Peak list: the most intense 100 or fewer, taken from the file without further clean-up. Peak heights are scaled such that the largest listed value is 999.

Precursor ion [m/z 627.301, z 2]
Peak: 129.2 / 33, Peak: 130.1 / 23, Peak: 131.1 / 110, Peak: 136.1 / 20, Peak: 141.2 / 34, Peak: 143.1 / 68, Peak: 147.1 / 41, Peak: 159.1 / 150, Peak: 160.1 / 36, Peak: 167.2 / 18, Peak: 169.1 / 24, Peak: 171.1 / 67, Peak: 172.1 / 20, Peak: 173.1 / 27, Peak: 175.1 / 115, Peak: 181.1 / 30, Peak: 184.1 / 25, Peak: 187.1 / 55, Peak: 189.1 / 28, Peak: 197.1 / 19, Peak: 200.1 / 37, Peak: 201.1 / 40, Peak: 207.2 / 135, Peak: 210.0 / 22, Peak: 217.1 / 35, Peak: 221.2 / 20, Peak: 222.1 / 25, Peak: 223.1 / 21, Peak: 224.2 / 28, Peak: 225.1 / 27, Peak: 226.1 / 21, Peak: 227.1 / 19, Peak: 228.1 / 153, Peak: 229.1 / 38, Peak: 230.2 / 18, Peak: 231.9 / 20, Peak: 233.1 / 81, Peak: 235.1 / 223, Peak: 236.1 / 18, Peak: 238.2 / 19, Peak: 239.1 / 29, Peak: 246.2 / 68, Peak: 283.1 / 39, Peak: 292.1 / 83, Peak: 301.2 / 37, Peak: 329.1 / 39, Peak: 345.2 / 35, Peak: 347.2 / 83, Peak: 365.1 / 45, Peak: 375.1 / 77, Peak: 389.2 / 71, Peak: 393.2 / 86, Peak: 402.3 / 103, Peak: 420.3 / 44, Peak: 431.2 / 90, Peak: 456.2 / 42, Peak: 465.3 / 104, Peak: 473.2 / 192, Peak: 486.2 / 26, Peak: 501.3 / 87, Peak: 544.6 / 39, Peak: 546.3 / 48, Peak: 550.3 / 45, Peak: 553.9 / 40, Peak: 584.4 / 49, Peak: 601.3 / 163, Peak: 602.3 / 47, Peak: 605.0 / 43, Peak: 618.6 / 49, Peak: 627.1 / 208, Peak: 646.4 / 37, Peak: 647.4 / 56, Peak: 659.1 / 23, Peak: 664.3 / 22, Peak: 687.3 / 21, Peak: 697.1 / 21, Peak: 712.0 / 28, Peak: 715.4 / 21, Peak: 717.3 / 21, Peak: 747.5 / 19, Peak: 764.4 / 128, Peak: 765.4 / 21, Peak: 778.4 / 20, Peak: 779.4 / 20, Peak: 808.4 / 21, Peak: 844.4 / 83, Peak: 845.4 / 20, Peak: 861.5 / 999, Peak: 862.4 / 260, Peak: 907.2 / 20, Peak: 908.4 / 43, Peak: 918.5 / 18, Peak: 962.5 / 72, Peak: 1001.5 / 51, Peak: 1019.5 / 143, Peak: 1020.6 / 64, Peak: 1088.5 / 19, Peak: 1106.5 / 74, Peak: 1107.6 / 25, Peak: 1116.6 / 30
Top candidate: M(+15.99)SGTPYQAGGIR
ID confidence: 99%
Close rivals: none close
Mods: oxidation on M1; Bonds covered: 9 of 11; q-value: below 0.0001; From protein: Imidazolonepropionase (hutI, A0QRN6); Residues: 87-98; Precursor neutral mass: 1252.587 Da; Order taken from the database: Q7-A8, G10-I11
Peak annotations: 136.1 -> imm Y, 175.1 -> y1, 207.2 -> a2, 217.1 -> b2-H2O, 235.1 -> b2, 292.1 -> b3, 345.2 -> y3, 365.1 -> a4, 375.1 -> b4-H2O, 393.2 -> b4, 402.3 -> y4, 431.2 -> y8²⁺, 456.2 -> y5-NH3, 473.2 -> y5 or b5-NH3, 501.3 -> y10-H2O²⁺, 584.4 -> y6-NH3, 601.3 -> y6, 602.3 -> y6 M+1, 764.4 -> y7, 765.4 -> y7 M+1, 844.4 -> y8-NH3, 845.4 -> y8-NH3 M+1, 861.5 -> y8, 862.4 -> y8 M+1, 962.5 -> y9, 1001.5 -> y10-H2O, 1019.5 -> y10, 1020.6 -> y10 M+1, 1106.5 -> y11, 1107.6 -> y11 M+1

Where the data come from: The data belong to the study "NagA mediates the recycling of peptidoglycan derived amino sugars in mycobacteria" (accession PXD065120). Source species: Mycolicibacterium smegmatis. The sample: material: whole cells; medium: Middlebrook 7H9; time: mid-exponential phase (OD600 0.8); genotype: nagA deletion mutant. Enzyme used for proteolysis: trypsin. The instrument used was Orbitrap Fusion. Low-resolution MS/MS; allow 0.5 m/z on fragment masses.